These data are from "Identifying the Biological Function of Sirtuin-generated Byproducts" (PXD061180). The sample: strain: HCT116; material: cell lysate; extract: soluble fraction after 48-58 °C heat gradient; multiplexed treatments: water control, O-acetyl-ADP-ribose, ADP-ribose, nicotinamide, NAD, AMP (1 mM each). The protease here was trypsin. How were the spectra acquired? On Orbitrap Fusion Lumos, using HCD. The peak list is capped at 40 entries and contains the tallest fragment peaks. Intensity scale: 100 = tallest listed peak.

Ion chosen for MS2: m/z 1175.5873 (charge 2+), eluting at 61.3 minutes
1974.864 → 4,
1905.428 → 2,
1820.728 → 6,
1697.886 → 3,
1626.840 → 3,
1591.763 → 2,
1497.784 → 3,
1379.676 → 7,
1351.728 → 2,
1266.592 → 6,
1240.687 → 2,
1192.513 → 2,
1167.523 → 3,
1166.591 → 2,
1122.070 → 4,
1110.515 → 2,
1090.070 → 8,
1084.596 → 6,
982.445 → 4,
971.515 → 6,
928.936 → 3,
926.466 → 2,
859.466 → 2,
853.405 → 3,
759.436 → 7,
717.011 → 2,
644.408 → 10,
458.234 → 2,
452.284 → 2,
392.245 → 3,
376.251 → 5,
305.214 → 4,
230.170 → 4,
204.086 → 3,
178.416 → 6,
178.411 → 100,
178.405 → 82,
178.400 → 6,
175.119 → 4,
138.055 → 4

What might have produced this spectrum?
[+304.2071]-SC[+57.0215]TAEEQGVLPDDLSGVIR
Confidence: fairly high

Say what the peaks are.
175.119 → y1
644.408 → y6
759.436 → y7
971.515 → y9
1084.596 → y10
1240.687 → y12
1497.784 → y14
1626.840 → y15
1697.886 → y16
392.245 → b1
853.405 → b5
982.445 → b6
1110.515 → b7
1167.523 → b8
1266.592 → b9
1379.676 → b10
1591.763 → b12
1351.728 → y13-NH3
1166.591 → precursor-H2O(2+)
305.214 → tag ion

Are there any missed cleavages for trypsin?
No missed cleavages.

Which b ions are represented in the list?
b1, b5, b6, b7, b8, b9, b10 and b12.

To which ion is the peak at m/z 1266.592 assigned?
m/z 1266.592 is due to b9, that is, the first 9 residues (SCTAEEQGV), charge 1+.